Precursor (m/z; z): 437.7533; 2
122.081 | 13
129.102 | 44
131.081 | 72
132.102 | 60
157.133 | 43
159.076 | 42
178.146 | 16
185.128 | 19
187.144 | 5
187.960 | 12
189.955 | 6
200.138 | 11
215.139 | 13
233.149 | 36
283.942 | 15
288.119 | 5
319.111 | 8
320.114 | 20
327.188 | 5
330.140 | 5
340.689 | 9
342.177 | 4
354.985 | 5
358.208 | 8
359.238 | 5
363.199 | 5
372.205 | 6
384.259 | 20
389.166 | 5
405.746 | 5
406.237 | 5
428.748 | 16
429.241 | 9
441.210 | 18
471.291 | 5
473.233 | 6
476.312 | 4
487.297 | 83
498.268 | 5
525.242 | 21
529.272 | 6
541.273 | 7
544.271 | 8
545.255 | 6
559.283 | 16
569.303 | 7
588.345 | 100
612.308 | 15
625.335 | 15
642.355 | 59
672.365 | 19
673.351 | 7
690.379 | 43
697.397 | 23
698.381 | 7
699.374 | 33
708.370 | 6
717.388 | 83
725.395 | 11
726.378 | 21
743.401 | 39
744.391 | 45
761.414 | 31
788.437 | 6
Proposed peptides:
1) LAKASGNTL	near certain, 99%
PTMs: none
Chemical formula: C37H67N11O13
Monoisotopic mass: 873.4920 Da
Precursor mass error: +0.1 ppm
Bonds covered: 6 of 8
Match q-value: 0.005
Protein's organism: Homo sapiens
Measured neutral mass: 873.492 Da
Order taken from the database: K3-A4, G6-N7
Explained peaks: int AS-CO (131.081) | y1 (132.102) | a2 (157.133) | int AS (159.076) | b2 (185.128) | int AK (200.138) | y2-H2O (215.139) | y2 (233.149) | int ASGN (330.140) | int AKAS (358.208) | b8-H2O++ (363.199) | b8++ (372.205) | b4 (384.259) | prec-H2O++ (428.748) | prec-NH3++ (429.241) | b5 (471.291) | y5-H2O (473.233) | y6-H2O (544.271) | y6-NH3 (545.255) | b7-NH3 (625.335) | b7 (642.355) | y7-H2O (672.365) | y7-NH3 (673.351) | y7 (690.379) | b8-H2O (725.395) | b8-NH3 (726.378) | b8 (743.401) | y8-NH3 (744.391) | y8 (761.414)

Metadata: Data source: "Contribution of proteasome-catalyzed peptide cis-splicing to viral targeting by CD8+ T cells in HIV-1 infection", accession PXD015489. Taxon: Homo sapiens. Sample details: strain: CD4.221 HLA-C*03:03 transfectant; material: B cell line cells; treatment: HIV-1 NL4-3 infection; extract: HLA class I-bound peptides (W6/32 immunoprecipitation). The spectra come from peptides that were not subjected to protease digestion. The measurements were made on Orbitrap Fusion Lumos.